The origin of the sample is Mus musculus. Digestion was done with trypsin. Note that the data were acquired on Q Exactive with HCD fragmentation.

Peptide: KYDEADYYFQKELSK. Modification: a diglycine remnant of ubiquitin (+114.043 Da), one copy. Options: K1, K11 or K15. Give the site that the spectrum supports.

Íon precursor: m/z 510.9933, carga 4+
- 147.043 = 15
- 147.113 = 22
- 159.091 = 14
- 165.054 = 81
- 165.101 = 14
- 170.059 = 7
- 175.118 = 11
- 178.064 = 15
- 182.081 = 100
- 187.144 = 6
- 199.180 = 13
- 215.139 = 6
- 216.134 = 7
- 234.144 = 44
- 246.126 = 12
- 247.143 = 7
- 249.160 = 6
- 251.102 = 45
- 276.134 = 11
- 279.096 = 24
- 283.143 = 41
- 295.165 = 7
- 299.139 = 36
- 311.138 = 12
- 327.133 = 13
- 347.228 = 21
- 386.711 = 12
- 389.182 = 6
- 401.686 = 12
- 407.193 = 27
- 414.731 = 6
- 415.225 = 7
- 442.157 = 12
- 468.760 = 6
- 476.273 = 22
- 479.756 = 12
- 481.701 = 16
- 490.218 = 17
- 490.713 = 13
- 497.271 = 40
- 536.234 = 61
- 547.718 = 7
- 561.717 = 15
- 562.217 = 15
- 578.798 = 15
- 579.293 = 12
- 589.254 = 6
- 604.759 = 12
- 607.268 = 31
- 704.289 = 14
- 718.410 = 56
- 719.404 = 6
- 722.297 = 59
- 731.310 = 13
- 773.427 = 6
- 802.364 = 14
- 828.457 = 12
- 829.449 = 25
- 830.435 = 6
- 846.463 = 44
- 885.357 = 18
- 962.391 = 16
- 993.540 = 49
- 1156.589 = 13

The modification is assigned to K11: KYDEADYYFQK(+114.04)ELSK. Localization to K11 is in line with y1 at 147.113, y2 at 234.144 and y4 at 476.273; localization to K15 is not. On the basis of b4 at 536.234, y5 at 718.410 and b6 at 722.297, the site that fits is K11, not K1.

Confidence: 99%
Identified fragments: 147.113 -> y1, 216.134 -> y2-H2O, 234.144 -> y2, 251.102 -> int. YD-CO, 276.134 -> int. FQ, 279.096 -> int. YD, 283.143 -> int. YF-CO, 299.139 -> int. YY-CO, 311.138 -> int. YF, 327.133 -> int. YY, 347.228 -> y3, 389.182 -> b3-H2O, 407.193 -> b3, 414.731 -> y6-H2O^2, 415.225 -> y6-NH3^2, 442.157 -> int. DYY, 476.273 -> y4, 497.271 -> y7^2, 536.234 -> b4, 578.798 -> y8^2, 589.254 -> b5-H2O, 607.268 -> b5, 704.289 -> b6-H2O, 718.410 -> y5, 722.297 -> b6, 828.457 -> y6-H2O, 829.449 -> y6-NH3, 846.463 -> y6, 885.357 -> b7, 993.540 -> y7, 1156.589 -> y8